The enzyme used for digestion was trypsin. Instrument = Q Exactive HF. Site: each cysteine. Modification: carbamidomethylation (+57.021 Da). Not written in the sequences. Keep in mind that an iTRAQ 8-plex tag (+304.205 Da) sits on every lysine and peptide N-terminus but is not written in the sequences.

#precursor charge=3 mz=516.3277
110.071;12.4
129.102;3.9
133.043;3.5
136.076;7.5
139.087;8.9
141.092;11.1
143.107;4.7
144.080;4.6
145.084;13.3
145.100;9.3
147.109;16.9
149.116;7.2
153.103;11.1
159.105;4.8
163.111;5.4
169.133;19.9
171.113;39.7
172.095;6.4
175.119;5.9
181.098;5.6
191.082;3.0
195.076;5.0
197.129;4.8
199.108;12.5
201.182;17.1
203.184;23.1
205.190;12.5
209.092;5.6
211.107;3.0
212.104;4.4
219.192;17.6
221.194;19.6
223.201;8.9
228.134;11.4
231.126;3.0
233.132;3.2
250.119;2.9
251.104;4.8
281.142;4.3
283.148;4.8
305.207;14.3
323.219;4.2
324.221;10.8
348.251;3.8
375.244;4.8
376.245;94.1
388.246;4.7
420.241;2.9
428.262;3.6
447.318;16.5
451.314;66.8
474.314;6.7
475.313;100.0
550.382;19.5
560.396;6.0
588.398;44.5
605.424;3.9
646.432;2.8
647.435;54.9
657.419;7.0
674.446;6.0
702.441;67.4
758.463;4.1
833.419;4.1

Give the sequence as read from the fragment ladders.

Given a precursor m/z of 516.3277 and a charge of 3+, the neutral mass equals 1545.961 Da.

Reading from the C-terminal end, the y series starts at water plus a proton (19.018):
y1 451.314: +432.296 = K(+304.21)
y2 550.382: +99.068 = V
y3 647.435: +97.053 = P
End of the y ladder to MH+: 899.53 = unidentified residues

b ladder, read from the N-terminal end, beginning with a proton (1.007):
b1 376.245: +375.238 = A with the terminal +304.21
b2 475.313: +99.068 = V
b3 588.398: +113.085 = L/I
b4 702.441: +114.043 = N

Given the precursor mass, the b ion at 702.441 and the y ion at 647.435 break bonds that are 198.10 apart: a mass that would fit P + T

These steps get as far as AVLN<198.10>PVK, leaving the gaps open. Each L may be isoleucine.

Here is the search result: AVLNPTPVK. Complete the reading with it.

198.10: PT, 198.100 by calculation
Peptide mass: 1545.970 Da (calculated).

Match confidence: almost certain
Annotation: int PT-CO 171.113 | int PT-H2O 181.098 | int PT 199.108 | int NP 212.104 | int LN 228.134 | y3 2+ 324.221 | a1 348.251 | b1 376.245 | a2 447.318 | y1 451.314 | b2 475.313 | y2 550.382 | b3 588.398 | y3 647.435 | a4 674.446 | b4 702.441